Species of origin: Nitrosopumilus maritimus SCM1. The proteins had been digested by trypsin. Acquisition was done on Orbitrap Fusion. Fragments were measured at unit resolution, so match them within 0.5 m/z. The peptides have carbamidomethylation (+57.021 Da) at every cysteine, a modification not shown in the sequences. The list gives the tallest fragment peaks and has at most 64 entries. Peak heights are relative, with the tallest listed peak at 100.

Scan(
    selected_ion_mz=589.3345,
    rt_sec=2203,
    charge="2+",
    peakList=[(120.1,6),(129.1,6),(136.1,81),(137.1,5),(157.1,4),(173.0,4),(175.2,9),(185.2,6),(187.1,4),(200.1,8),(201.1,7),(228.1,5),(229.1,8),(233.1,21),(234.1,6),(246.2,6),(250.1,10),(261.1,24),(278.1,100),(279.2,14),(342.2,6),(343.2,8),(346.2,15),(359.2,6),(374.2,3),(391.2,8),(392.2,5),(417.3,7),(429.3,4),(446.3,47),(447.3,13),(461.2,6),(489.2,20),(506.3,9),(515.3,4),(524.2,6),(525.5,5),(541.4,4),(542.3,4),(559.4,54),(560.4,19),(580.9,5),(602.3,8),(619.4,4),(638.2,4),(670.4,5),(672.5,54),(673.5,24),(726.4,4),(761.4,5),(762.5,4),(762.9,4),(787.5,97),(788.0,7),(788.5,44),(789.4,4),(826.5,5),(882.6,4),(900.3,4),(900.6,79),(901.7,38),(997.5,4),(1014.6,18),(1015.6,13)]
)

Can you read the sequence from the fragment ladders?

The precursor appears at m/z 589.3345 with charge 2+; its neutral mass is 1176.654 Da.

y fragments, read from the C-terminus, starting with one water and one proton (19.018):
y1 175.2: +156.2 = R
y2 246.2: +71.0 = A
y3 359.2: +113.0 = L/I
y4 446.3: +87.1 = S
y5 559.4: +113.1 = L/I
y6 672.5: +113.1 = L/I
y7 787.5: +115.0 = D
y8 900.6: +113.1 = L/I
y9 1014.6: +114.0 = N
From the final y ion to the full peptide (MH+): 163.1 = Y

In the b series, reading runs from the N-terminus and begins at a proton (1.007):
b2 278.1: +277.1 = a gap (could be N + Y, in either order)
b3 391.2: +113.1 = L/I
b4 506.3: +115.1 = D
b5 619.4: +113.1 = L/I

The peptide that matches is YNIDLISLAR, with a calculated mass of 1176.650 Da. The steps do not tell L from I, so the letters chosen there are not shown by the ladders.

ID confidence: 99%
Peak labels:
175.2 y1
246.2 y2
359.2 y3
446.3 y4
559.4 y5
672.5 y6
787.5 y7
900.6 y8
1014.6 y9
278.1 b2
391.2 b3
506.3 b4
619.4 b5
157.1 y1-H2O
228.1 y2-H2O
229.1 y2-NH3
342.2 y3-NH3
429.3 y4-NH3
541.4 y5-H2O
542.3 y5-NH3
882.6 y8-H2O
997.5 y9-NH3
261.1 b2-NH3
374.2 b3-NH3
489.2 b4-NH3
602.3 b5-NH3
250.1 a2
447.3 y4 iso1
560.4 y5 iso1
673.5 y6 iso1
901.7 y8 iso1
1015.6 y9 iso1